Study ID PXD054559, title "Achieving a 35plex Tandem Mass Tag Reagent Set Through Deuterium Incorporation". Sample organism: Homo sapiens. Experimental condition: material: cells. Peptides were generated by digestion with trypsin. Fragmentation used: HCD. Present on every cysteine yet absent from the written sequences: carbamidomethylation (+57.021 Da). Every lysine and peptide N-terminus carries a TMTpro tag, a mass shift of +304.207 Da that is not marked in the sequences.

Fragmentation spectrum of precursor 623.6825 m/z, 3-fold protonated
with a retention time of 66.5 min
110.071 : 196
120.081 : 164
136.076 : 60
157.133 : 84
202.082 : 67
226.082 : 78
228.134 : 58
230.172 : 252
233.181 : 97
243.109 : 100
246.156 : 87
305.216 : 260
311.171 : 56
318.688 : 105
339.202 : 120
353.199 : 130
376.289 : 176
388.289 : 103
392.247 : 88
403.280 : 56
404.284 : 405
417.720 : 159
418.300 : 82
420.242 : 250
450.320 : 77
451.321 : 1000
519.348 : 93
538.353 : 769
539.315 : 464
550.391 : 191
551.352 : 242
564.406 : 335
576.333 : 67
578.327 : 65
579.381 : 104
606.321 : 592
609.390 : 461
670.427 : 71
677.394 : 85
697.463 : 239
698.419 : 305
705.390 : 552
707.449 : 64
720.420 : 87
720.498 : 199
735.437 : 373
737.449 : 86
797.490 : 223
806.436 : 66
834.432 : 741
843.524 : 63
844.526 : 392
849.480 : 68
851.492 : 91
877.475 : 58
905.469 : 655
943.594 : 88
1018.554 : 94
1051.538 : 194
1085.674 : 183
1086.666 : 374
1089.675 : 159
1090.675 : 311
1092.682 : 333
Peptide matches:
1. DWVEALNQASK | secure
Elemental formula: C71[13C]14H135N17[15N]4O25 | Monoisotopic mass: 1868.0289 Da | Error: -1.7 ppm | Cleavages seen: 10 of 10 | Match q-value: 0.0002 | From protein: Pleckstrin homology domain-containing family A member 2 (PLEKHA2, Q9HB19) | Location: 103-113 | Organism: Homo sapiens | Residues the ladder does not order: none
Ions assigned:
110.071 : 196 (?)
120.081 : 164 (?)
136.076 : 60 (?)
157.133 : 84 (?)
202.082 : 67 (?)
226.082 : 78 (?)
228.134 : 58 (int. LN)
230.172 : 252 (?)
233.181 : 97 (?)
243.109 : 100 (int. NQ)
246.156 : 87 (?)
305.216 : 260 (whole tag)
311.171 : 56 (?)
318.688 : 105 (?)
339.202 : 120 (?)
353.199 : 130 (?)
376.289 : 176 (?)
388.289 : 103 (?)
392.247 : 88 (a1+)
403.280 : 56 (?)
404.284 : 405 (?)
417.720 : 159 (?)
418.300 : 82 (?)
420.242 : 250 (b1+)
450.320 : 77 (?)
451.321 : 1000 (y1+)
519.348 : 93 (?)
538.353 : 769 (y2+)
539.315 : 464 (?)
550.391 : 191 (?)
551.352 : 242 (?)
564.406 : 335 (?)
576.333 : 67 (?)
578.327 : 65 (a2+)
579.381 : 104 (?)
606.321 : 592 (b2+)
609.390 : 461 (y3+)
670.427 : 71 (?)
677.394 : 85 (a3+)
697.463 : 239 (?)
698.419 : 305 (?)
705.390 : 552 (b3+)
707.449 : 64 (?)
720.420 : 87 (y4-NH3+)
720.498 : 199 (?)
735.437 : 373 (?)
737.449 : 86 (y4+)
797.490 : 223 (?)
806.436 : 66 (a4+)
834.432 : 741 (b4+)
843.524 : 63 (?)
844.526 : 392 (?)
849.480 : 68 (?)
851.492 : 91 (y5+)
877.475 : 58 (a5+)
905.469 : 655 (b5+)
943.594 : 88 (?)
1018.554 : 94 (b6+)
1051.538 : 194 (?)
1085.674 : 183 (?)
1086.666 : 374 (?)
1089.675 : 159 (?)
1090.675 : 311 (?)
1092.682 : 333 (?)